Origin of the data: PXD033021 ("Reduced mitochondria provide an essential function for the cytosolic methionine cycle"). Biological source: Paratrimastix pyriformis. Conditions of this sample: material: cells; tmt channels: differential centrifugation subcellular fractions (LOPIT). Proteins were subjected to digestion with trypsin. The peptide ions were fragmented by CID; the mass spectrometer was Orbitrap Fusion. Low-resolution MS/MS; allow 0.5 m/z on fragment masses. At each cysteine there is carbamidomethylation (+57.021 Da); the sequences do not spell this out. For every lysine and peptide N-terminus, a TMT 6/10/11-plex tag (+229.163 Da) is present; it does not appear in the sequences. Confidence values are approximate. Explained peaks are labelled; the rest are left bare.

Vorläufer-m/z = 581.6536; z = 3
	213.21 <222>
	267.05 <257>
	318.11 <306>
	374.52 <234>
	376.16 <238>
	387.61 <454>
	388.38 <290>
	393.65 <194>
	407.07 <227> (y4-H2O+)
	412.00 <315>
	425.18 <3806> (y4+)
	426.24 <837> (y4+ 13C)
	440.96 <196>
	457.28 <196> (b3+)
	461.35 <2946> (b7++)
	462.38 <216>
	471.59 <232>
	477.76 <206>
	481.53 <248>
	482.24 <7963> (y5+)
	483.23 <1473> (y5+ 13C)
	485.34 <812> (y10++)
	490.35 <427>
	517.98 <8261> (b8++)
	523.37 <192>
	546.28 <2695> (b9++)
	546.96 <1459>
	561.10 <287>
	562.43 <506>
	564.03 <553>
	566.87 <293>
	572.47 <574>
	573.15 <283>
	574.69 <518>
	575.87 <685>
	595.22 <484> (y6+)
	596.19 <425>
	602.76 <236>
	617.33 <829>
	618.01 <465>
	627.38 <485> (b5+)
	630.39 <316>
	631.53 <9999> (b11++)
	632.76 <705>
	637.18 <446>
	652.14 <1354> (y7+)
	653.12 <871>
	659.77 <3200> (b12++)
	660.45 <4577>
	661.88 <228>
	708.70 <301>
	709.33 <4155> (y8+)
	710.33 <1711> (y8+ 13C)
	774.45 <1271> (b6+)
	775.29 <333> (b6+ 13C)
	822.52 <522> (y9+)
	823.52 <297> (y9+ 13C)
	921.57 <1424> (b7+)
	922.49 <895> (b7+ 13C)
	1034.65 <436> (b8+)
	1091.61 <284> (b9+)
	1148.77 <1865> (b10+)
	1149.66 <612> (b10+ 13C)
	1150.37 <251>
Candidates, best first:
* LGGIGFFLGGIGPDGH | 0.99
Modified residues: only the fixed ones | Formula: C79[13C]4H124N19[15N]O21 | Theoretical neutral mass: 1741.9354 Da | Share of listed intensity explained: 75% | From protein: Glucosamine-6-phosphate deaminase (PAPYR_5649, A0ABQ8UHG3) | Species: Paratrimastix pyriformis | Observed mass: 1741.939 Da | Specificity: one end was not made by the enzyme | Residues whose order the peaks leave open: L1-G3, I4-G5, P13-H16